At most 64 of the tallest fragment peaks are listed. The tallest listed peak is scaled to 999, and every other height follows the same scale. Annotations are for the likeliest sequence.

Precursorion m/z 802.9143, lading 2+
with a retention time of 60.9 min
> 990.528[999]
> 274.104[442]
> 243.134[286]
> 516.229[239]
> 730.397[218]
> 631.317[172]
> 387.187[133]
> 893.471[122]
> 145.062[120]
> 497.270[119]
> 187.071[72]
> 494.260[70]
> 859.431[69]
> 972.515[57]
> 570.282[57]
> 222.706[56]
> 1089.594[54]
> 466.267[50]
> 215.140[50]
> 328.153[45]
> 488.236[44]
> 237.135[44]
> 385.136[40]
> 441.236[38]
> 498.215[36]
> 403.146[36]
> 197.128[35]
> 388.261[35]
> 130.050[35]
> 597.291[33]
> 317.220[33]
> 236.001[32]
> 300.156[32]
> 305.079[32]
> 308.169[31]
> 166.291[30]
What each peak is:
  497.270 y4
  893.471 y8
  990.528 y9
  1089.594 y10
  145.062 b2
  274.104 b3
  387.187 b4
  516.229 b5
  243.134 y2-H2O
  972.515 y9-H2O
  498.215 b5-H2O
  597.291 b6-H2O
  488.236 a5
  187.071 internal-GE
  197.128 internal-VP
  237.135 internal-HV
  300.156 internal-GEL
  308.169 internal-GIH
  494.260 internal-PPEGI
  631.317 internal-PPEGIH
Candidate sequences:
1. SGELEVPPEGIHVEL - 99%
Chemical formula: C71H113N17O25 | Calculated mass: 1603.8094 Da | Precursor mass error: +2.9 ppm | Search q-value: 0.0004 | Protein: Peptidyl-prolyl cis-trans isomerase (SMACR_07541, A0A8S8ZZB6) | Organism: Sordaria macrospora | Precursor neutral mass: 1603.814 Da | Order not fixed by the main ion series: S1-G2, P8-I11, H12-L15

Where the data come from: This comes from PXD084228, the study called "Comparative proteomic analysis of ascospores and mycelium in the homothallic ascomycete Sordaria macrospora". The biological source of the sample is Sordaria macrospora. Sample conditions: genotype: wild type; medium: SWG medium. Digestion was done with trypsin. Instrument used: Q Exactive HF. Fragmentation used: HCD.